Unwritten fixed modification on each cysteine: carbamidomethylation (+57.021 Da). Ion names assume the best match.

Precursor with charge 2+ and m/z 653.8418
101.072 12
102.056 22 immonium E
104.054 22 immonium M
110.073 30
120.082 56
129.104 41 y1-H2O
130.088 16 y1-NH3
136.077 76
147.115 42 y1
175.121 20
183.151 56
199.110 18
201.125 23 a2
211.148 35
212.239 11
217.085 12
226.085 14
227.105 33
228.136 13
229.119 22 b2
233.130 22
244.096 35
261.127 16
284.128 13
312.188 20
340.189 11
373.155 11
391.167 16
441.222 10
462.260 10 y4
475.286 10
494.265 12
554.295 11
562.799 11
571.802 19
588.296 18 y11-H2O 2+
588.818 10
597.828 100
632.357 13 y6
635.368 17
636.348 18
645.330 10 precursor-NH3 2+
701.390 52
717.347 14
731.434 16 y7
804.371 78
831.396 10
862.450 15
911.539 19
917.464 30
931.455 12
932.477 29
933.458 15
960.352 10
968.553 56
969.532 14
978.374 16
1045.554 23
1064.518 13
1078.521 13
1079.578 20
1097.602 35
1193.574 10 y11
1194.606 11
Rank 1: LDSEMVAVVTDK
Assignment confidence: fairly confident
Mass error: +15.6 ppm; Intensity explained: 18%; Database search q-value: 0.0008; Organism: Homo sapiens; Termini: one end was not made by the enzyme

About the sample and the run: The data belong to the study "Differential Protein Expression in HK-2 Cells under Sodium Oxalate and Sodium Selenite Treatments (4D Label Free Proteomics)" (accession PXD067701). Organism: Homo sapiens. Human proximal tubular HK-2 cells were exposed to sodium oxalate (with sodium selenite also studied) to investigate oxalate-induced injury and ferroptosis by label-free proteomics. These runs hold untreated HK-2 cells and sodium oxalate-treated cells, three replicates each. Experimental condition: strain: HK-2; material: cells. Protease: trypsin. Note that the data were acquired on Q Exactive with HCD fragmentation.